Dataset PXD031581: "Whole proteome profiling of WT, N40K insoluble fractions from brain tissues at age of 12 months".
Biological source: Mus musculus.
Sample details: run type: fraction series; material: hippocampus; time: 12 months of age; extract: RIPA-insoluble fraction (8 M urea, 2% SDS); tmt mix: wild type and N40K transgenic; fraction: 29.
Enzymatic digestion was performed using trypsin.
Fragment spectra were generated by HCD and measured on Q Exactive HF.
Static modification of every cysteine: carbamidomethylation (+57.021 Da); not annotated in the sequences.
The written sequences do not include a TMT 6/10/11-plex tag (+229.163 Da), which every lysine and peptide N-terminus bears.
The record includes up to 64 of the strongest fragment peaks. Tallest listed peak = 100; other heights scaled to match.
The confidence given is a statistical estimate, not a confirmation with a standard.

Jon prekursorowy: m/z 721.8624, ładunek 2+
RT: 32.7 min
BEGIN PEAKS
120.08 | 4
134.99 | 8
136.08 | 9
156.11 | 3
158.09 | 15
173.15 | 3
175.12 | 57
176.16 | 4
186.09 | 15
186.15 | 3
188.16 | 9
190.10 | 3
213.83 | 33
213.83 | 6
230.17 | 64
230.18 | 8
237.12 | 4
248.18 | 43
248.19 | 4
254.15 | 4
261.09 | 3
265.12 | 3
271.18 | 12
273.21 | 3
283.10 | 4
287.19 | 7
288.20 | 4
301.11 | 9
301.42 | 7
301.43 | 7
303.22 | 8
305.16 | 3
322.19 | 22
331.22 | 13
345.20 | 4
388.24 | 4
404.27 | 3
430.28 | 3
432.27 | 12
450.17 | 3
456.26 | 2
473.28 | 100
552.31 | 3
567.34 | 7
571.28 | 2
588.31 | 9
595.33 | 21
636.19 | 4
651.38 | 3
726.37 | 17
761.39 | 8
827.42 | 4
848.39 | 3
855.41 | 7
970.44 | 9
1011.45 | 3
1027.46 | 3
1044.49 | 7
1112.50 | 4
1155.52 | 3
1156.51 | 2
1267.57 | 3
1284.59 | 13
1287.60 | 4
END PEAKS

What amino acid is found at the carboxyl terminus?
The residue is arginine (R).

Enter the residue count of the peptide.
The peptide has 10 residues.

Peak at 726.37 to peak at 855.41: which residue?
The separation is 129.04, consistent with glutamate (E) at residue mass 129.04.

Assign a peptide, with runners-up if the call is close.
TTYMEDGQIR - near certain

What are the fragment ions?
y1 = 175.12, y2 = 288.20, y4 = 473.28, y5 = 588.31, y7 = 848.39, y8 = 1011.45, y9 = 1112.50, b1 = 331.22, b2 = 432.27, b3 = 595.33, b4 = 726.37, b5 = 855.41, b6 = 970.44, b7 = 1027.46, b8 = 1155.52, y1-17 = 158.09, y2-17 = 271.18, y4-17 = 456.26, y5-17 = 571.28, a1 = 303.22, a2 = 404.27, a3 = 567.34, a5 = 827.42, internal GQ = 186.09, internal TY-28 = 237.12, internal ME = 261.09, internal TY = 265.12, internal DGQ = 301.11, immonium Y = 136.08, tag ion = 230.17

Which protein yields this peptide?
Glutamyl aminopeptidase (Enpep, P16406), residues 198 to 207.

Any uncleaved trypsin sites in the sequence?
No, none.

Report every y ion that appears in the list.
y1, y2, y4, y5, y7, y8 and y9.

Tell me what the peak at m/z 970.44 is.
At m/z 970.44 the ion is b6, which denotes the first 6 residues (TTYMED), charge 1+.